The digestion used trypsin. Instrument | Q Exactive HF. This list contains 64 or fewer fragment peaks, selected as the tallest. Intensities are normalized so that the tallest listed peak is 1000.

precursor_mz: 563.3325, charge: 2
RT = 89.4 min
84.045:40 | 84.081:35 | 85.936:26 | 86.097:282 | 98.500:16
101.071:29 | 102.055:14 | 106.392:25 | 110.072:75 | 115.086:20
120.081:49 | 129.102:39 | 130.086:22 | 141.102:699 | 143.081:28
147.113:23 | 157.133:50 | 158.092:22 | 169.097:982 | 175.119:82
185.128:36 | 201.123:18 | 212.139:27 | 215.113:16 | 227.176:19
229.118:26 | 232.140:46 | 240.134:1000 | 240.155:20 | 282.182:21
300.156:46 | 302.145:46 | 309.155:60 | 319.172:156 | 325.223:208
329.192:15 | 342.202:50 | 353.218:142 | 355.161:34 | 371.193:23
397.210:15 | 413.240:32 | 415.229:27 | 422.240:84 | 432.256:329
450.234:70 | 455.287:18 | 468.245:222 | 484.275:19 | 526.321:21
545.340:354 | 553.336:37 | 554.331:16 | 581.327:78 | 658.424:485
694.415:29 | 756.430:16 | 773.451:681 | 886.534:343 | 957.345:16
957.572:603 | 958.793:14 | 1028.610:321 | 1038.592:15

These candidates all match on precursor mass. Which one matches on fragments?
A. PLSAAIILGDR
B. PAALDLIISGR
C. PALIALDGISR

Final answer: B, PAALDLIISGR. The b and y ions that match come to 3 for A, 16 for B and 7 for C.

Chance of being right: 0.99
Matched peaks: 175.119 [y1], 232.140 [y2], 319.172 [y3], 432.256 [y4], 545.340 [y5], 658.424 [y6], 773.451 [y7], 886.534 [y8], 957.572 [y9], 1028.610 [y10], 169.097 [b2], 240.134 [b3], 353.218 [b4], 468.245 [b5], 581.327 [b6], 694.415 [b7], 158.092 [y1-NH3], 215.113 [y2-NH3], 302.145 [y3-NH3], 415.229 [y4-NH3], 756.430 [y7-NH3], 450.234 [b5-H2O], 141.102 [a2], 212.139 [a3], 325.223 [a4], 553.336 [a6], 554.331 [precursor-H2O²⁺], 115.086 [int AA-CO], 143.081 [int AA], 157.133 [int AL-CO], 185.128 [int AL], 201.123 [int IS], 227.176 [int LI], 229.118 [int LD], 300.156 [int ALD], 342.202 [int LDL], 371.193 [int AALD], 413.240 [int ALDL], 455.287 [int LDLI], 86.097 [imm L/I]